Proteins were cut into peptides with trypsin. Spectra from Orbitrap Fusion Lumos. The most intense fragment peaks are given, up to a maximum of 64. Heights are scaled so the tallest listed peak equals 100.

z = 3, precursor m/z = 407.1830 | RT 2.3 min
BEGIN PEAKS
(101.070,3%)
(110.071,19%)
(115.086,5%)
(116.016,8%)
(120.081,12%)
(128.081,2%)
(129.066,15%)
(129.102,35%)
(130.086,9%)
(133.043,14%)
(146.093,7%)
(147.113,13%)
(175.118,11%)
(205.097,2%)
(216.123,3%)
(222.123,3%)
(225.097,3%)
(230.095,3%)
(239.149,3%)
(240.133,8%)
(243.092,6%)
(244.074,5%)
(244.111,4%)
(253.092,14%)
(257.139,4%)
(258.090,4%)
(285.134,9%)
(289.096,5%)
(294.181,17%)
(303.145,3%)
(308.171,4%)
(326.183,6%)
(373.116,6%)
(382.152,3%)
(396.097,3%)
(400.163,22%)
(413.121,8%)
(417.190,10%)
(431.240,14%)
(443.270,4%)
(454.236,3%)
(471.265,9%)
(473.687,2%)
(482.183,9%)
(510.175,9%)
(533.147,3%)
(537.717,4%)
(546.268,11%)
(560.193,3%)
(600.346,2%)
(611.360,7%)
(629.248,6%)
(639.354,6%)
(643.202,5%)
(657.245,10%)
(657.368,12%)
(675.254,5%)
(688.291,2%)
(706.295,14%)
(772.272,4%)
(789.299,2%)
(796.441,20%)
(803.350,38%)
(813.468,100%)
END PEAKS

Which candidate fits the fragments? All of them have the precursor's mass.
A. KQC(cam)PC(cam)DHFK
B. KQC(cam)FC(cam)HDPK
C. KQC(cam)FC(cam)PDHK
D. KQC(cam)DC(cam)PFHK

The answer is KQC(cam)PC(cam)DHFK, option A.

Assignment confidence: very strong
Ions assigned:
101.07  imm. Q
110.07  imm. H
120.08  b2-H2O++
129.10  y1-H2O
130.09  y1-NH3
133.04  imm. C(cam)
147.11  y1
216.12  y3++
239.15  b2-H2O
240.13  b2-NH3
294.18  y2
373.12  int(PC(cam)D)
400.16  b3-NH3
413.12  int(C(cam)DH)
417.19  b3
431.24  y3
510.18  int(PC(cam)DH)
533.15  int(C(cam)PC(cam)D)
546.27  y4
560.19  int(C(cam)DHF)
657.25  b5-NH3
688.29  y5-H2O
706.30  y5
772.27  b6-NH3
789.30  b6
803.35  y6